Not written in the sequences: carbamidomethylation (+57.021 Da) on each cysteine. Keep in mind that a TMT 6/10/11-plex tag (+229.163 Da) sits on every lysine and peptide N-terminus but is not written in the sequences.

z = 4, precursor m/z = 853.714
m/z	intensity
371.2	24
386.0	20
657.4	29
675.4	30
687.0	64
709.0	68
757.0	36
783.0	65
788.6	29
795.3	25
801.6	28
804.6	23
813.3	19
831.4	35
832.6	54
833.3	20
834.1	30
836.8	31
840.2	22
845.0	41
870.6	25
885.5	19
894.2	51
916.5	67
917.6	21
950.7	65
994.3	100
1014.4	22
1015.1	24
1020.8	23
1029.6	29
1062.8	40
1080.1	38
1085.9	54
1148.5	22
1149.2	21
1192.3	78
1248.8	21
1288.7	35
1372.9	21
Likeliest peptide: GVTTSLQISGDHSINATQPSKPYAEPVR
Estimated probability: 99%
PTMs: only the fixed ones
Formula: C143[13C]8H245N39[15N]2O48
Calculated monoisotopic mass: 3410.8200 Da
Bonds covered: 15 of 27
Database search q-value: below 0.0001
Taxon: Homo sapiens
Ions assigned: 371.2 is y3, 831.4 is y7, 1372.9 is y10, 687.0 is y10²⁺, 801.6 is y12²⁺, 894.2 is y14²⁺, 950.7 is y15²⁺, 994.3 is y16²⁺, 1062.8 is y17²⁺, 709.0 is y17³⁺, 1148.5 is y19²⁺, 1192.3 is y20²⁺, 795.3 is y20³⁺, 1248.8 is y21²⁺, 675.4 is b5, 788.6 is b6, 916.5 is b7, 1029.6 is b8, 1288.7 is b11, 757.0 is b13²⁺, 870.6 is b15²⁺, 1020.8 is b18²⁺, 1080.1 is b27³⁺, 657.4 is b5-H2O, 804.6 is b14-H2O²⁺, 813.3 is b14²⁺ or y7-H2O, 885.5 is y14-NH3²⁺ or y14-H2O²⁺, 917.6 is b7 isotope

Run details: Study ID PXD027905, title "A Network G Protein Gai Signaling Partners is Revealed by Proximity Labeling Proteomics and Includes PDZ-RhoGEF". The sample was sourced from Homo sapiens. The study used BioID2 proximity labeling in intact cells to find proteins that selectively interact with the GTP-bound (active) form of Gαi1. Biotinylated proteins from cells expressing BioID2-tagged Gαi1 constructs, including a constitutively active mutant, were compared by TMT 10-plex quantitative proteomics. All conditions are multiplexed in one pooled, fractionated sample. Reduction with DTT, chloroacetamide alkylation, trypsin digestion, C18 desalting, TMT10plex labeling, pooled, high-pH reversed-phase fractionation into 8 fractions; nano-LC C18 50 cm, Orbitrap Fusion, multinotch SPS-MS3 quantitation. Digestion protease: trypsin. The spectra come from Orbitrap Fusion, and fragmentation was by CID. Fragments were measured at unit resolution, so match them within 0.5 m/z.